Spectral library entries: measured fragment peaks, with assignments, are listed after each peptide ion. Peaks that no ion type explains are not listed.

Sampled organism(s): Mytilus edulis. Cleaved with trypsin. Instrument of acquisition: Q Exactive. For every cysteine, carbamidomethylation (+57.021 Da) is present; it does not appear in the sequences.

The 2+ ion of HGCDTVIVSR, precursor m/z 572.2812
86.096; 6 = immonium L/I
110.071; 100 = immonium H
112.086; 3 = immonium R-NH3
158.091; 4 = y1-NH3+
167.092; 10 = a2+
175.118; 17 = y1+
195.087; 34 = b2+
218.058; 1 = internal GC
245.122; 3 = y2-NH3+
262.147; 4 = y2+
344.189; 1 = y3-NH3+
355.115; 3 = b3+
361.219; 5 = y3+
470.140; 5 = b4+
474.300; 7 = y4+
476.176; 1 = internal CDTV
563.274; 11 = p-H2O++
642.266; 1 = a6+
652.247; 2 = b6-H2O+
670.258; 5 = b6+
674.417; 18 = y6+
783.335; 4 = b7+
789.444; 13 = y7+
949.473; 27 = y8+
1006.495; 67 = y9+
Confidence in the match: almost certain

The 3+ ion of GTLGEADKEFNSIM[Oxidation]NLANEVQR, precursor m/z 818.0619
175.118; 16 = y1+
228.133; 8 = internal NL
254.149; 11 = b3-H2O+
258.144; 10 = internal KE
262.085; 8 = internal M[Oxidation]N
286.149; 7 = y2-NH3+
303.176; 9 = y2+
375.167; 7 = internal IM[Oxidation]N
402.245; 14 = y3+
531.284; 10 = y4+
645.330; 41 = y5+
716.366; 100 = y6+
829.453; 29 = y7+
901.427; 9 = b9+
926.462; 10 = y8-NH3+
943.496; 52 = y8+
1026.531; 44 = y9-CH4SO+
1048.479; 12 = b10+
1073.499; 9 = y9-NH3+
1090.528; 35 = y9+
1162.546; 9 = b11+
1231.562; 10 = b12-H2O+
1249.578; 11 = b12+
Confidence in the match: almost certain

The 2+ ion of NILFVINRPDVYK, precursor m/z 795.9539
120.081; 11 = immonium F
129.102; 19 = y1-H2O+
130.085; 10 = y1-NH3+
136.075; 17 = immonium Y
147.112; 15 = y1+
200.139; 100 = a2+
228.134; 81 = b2+
233.164; 10 = internal LF-CO
261.157; 18 = internal LF
310.176; 13 = y2+
341.217; 45 = b3+
488.284; 12 = b4+
621.321; 9 = y5+
682.386; 9 = y11++
891.470; 22 = y7+
1004.552; 43 = y8+
1103.620; 45 = y9+
1182.656; 16 = b10+
1183.654; 18 = b10+ iso1
1233.657; 7 = y10-NH3+
1250.686; 66 = y10+
1251.687; 70 = y10+ iso1
1281.722; 5 = b11+
1363.771; 41 = y11+
1364.774; 41 = y11+ iso1
Confidence in the match: almost certain

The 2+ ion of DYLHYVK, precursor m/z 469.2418
72.081; 29 = immonium V
84.081; 48 = immonium K-NH3
86.097; 78 = immonium L/I
88.039; 17 = a1+
110.071; 45 = immonium H
129.102; 50 = y1-H2O+
130.086; 33 = y1-NH3+
136.075; 53 = immonium Y
147.112; 39 = y1+
246.180; 7 = y2+
251.102; 100 = a2+
273.134; 14 = internal HY-CO
273.654; 5 = y4++
279.097; 15 = b2+
301.129; 29 = internal HY
330.197; 4 = y5++
391.233; 7 = y3-H2O+
400.197; 7 = internal HYV
409.243; 22 = y3+
411.728; 4 = y6++
414.212; 30 = internal YLH
501.246; 5 = a4+
513.281; 6 = internal LHYV
528.288; 3 = y4-H2O+
529.238; 11 = b4+
546.302; 24 = y4+
659.386; 17 = y5+
Confidence in the match: almost certain

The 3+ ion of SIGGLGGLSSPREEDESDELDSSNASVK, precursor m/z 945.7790
201.123; 23 = b2+
228.135; 8 = internal IGG
246.180; 10 = y2+
297.154; 29 = b4-H2O+
315.165; 32 = b4+
333.213; 18 = y3+
404.249; 11 = y4+
605.323; 8 = y6+
692.358; 50 = y7+
807.382; 43 = y8+
920.465; 24 = y9+
1049.503; 17 = y10+
1090.984; 46 = y20++
1147.524; 9 = y21++
1176.025; 31 = y22++
1176.528; 49 = y22++ iso1
1204.540; 100 = y23++
1252.575; 17 = y24-NH3++
1309.594; 9 = y26-NH3++
1318.113; 56 = y26++
1380.615; 10 = y13+
1584.757; 8 = b16+
Confidence in the match: almost certain